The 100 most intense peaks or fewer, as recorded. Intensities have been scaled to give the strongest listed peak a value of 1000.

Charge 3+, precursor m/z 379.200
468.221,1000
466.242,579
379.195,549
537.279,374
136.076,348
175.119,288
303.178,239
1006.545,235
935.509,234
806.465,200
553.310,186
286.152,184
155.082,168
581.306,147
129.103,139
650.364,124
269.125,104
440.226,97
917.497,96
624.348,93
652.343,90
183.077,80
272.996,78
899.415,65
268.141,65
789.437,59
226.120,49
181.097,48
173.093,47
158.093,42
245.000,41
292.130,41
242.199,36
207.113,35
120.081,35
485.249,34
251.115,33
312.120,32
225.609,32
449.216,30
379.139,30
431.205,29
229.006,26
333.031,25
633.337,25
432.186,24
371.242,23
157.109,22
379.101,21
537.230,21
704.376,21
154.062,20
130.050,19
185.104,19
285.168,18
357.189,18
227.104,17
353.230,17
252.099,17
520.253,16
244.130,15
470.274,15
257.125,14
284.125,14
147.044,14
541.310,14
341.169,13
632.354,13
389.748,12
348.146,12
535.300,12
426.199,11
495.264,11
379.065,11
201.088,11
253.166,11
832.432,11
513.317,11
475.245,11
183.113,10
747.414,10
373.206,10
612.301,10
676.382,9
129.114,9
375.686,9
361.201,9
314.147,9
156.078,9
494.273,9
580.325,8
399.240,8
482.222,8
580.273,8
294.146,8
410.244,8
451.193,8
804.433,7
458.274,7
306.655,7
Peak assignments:
ion	m/z
y1 +R	175.12
y2 +Q	303.18
y3 +Y	466.24
y4 +A	537.28
y5 +I	650.36
y6 +R	806.47
y7 +E	935.51
y8 +A	1006.55
b2 +EA	201.09
y1-H2O	157.11
y1-NH3	158.09
y2-H2O	285.17
y2-NH3	286.15
y3-NH3	449.22
y4-NH3	520.25
y5-NH3	633.34
y6-NH3	789.44
y7-H2O	917.50
y8-NH3 2+	495.26
b2-H2O	183.08
b3-H2O	312.12
b4-H2O	468.22
b5-H2O	581.31
b6-H2O	652.34
a2	173.09
internal YQ	292.13
internal AER	357.19
internal AERI	470.27
immonium R	129.11
immonium Y	136.08
Call: EAERIAYQR
Est. probability: 0.99
Molecular formula: C48H78N16O16; Monoisotopic mass: 1134.5782 Da; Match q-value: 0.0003; Residues whose order the peaks leave open: none

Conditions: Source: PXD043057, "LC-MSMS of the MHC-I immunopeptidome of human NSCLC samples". The analysed material came from Homo sapiens. Frozen tumor tissue homogenized in CHAPS lysis buffer; MHC I complexes immunoprecipitated with W6/32 antibody beads, acid-eluted, peptides desalted on C18 stage tips; label-free nanoLC-MS/MS (C18, positive mode) on Q Exactive HF or Orbitrap Exploris 480. Prep note: protease digestion skipped.